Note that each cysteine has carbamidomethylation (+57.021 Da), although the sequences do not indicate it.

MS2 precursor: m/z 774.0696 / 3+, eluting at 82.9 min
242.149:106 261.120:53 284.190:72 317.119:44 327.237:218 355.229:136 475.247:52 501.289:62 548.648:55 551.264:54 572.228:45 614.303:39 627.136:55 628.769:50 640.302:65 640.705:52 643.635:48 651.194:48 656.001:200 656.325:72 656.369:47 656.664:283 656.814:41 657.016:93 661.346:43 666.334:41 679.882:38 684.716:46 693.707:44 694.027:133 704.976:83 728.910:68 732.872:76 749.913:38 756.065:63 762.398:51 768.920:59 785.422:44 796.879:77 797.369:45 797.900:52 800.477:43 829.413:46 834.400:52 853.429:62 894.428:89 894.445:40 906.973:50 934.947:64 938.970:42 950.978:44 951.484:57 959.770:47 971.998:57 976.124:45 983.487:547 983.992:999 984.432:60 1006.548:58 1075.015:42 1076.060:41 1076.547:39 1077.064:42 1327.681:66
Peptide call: GLAIPYLEHIIHVWEETGSR
Conf.: 90%
Modifications: none; Calculated mass: 2319.2012 Da; Precursor mass error: -6.1 ppm; Intensity explained: 42%; Cleavages seen: 7 of 19; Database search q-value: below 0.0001
Fragment annotation:
242.149 106 b(3)
261.120 53 unknown
284.190 72 unknown
317.119 44 unknown
327.237 218 a(4)
355.229 136 b(4)
475.247 52 unknown
501.289 62 unknown
548.648 55 unknown
551.264 54 unknown
572.228 45 unknown
614.303 39 unknown
627.136 55 unknown
628.769 50 unknown
640.302 65 unknown
640.705 52 unknown
643.635 48 unknown
651.194 48 unknown
656.001 200 unknown
656.325 72 unknown
656.369 47 unknown
656.664 283 unknown
656.814 41 unknown
657.016 93 unknown
661.346 43 unknown
666.334 41 unknown
679.882 38 unknown
684.716 46 unknown
693.707 44 unknown
694.027 133 unknown
704.976 83 unknown
728.910 68 b(13)++
732.872 76 unknown
749.913 38 unknown
756.065 63 unknown
762.398 51 unknown
768.920 59 unknown
785.422 44 unknown
796.879 77 y(13)++
797.369 45 unknown
797.900 52 unknown
800.477 43 unknown
829.413 46 unknown
834.400 52 unknown
853.429 62 y(14)++
894.428 89 unknown
894.445 40 unknown
906.973 50 unknown
934.947 64 y(15)++
938.970 42 unknown
950.978 44 b(16)++
951.484 57 b(16)++ isotope
959.770 47 unknown
971.998 57 unknown
976.124 45 unknown
983.487 547 y(16)++
983.992 999 y(16)++ isotope
984.432 60 unknown
1006.548 58 unknown
1075.015 42 unknown
1076.060 41 unknown
1076.547 39 unknown
1077.064 42 unknown
1327.681 66 unknown

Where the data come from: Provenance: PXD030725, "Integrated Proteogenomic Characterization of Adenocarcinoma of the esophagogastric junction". Derived from Homo sapiens. Conditions of this sample: material: esophagogastric junction tissue. The proteins underwent trypsin digestion. Mass spectrometer used: autoflex.